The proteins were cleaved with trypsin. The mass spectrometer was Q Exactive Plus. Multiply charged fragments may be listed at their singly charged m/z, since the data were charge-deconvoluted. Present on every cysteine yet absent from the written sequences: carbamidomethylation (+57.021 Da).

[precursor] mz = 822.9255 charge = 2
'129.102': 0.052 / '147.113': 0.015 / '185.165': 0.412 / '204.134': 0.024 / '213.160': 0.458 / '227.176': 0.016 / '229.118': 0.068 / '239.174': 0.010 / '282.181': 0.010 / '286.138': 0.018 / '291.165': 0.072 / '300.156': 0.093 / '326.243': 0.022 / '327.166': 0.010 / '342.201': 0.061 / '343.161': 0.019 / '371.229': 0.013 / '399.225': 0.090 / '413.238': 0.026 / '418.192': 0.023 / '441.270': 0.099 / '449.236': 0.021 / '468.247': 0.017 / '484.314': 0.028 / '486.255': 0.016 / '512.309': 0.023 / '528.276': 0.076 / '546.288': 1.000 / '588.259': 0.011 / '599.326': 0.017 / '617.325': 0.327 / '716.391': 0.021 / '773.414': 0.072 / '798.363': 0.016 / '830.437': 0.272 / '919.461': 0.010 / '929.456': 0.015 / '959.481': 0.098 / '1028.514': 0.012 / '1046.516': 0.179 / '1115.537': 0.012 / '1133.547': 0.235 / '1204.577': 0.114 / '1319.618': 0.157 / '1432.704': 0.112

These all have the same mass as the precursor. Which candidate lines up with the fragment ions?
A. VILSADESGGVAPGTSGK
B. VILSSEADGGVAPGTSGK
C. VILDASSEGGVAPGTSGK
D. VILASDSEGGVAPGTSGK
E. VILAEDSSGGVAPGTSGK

C (VILDASSEGGVAPGTSGK). b and y ion matches: 17 for A, 15 for B, 20 for C, 18 for D and 15 for E.

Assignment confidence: 99%
Identified fragments:
- y6, 546.288
- b2, 213.160
- a2, 185.165
- y7, 617.325
- y10, 830.437
- y13, 1133.547
- y12, 1046.516
- y15, 1319.618
- y14, 1204.577
- y16, 1432.704
- b4, 441.270
- y11, 959.481
- int. LDA, 300.156
- y6-H2O, 528.276
- y3, 291.165
- y9, 773.414
- int. LD, 229.118
- int. ILD, 342.201
- y1-H2O, 129.102
- a5, 484.314
- int. ILDA, 413.238
- y2, 204.134
- b5, 512.309
- b3, 326.243
- y5, 449.236
- y8, 716.391
- int. EGGV, 343.161
- int. IL, 227.176
- b10, 929.456
- y1, 147.113
- y13-H2O, 1115.537
- int. APGT, 327.166